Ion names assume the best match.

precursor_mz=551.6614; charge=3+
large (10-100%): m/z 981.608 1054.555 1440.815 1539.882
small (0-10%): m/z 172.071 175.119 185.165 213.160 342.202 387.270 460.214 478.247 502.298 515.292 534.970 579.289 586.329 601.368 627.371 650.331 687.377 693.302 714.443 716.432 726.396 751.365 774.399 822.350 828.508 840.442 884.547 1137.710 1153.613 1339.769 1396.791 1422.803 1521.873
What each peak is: 175.119 y(1) +R; 387.270 y(3) +IV; 502.298 y(4) +D; 601.368 y(5) +V; 884.547 y(8) +GLL; 981.608 y(9) +P; 1137.710 y(10) +R; 1339.769 y(12) +SD; 1440.815 y(13) +T; 1539.882 y(14) +V; 213.160 b(2) +IV; 1422.803 y(13)-H2O; 1521.873 y(14)-H2O; 185.165 a(2); 460.214 internal TSDR
Shortlist:
1. IVTSDRPGLLVDIVR	0.99
Mods: none | Error: +0.2 ppm | Intensity explained: 72% | Source protein: Uncharacterized protein (CHLRE_01g061077v5, A8JCS8) | Residues: 198-212 | Precursor neutral mass: 1651.962 Da | Stretches of unproven order: S4-D5, G8-L10, I13-V14

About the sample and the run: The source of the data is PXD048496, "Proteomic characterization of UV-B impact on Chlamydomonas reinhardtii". The specimen is from Chlamydomonas reinhardtii. Experimental condition: material: cells, membrane-enriched pellet; treatment: control (UV-B blocked); time: 16 h; medium: High Salt Medium. Peptides were generated by digestion with trypsin. Instrument for these spectra: Q Exactive HF.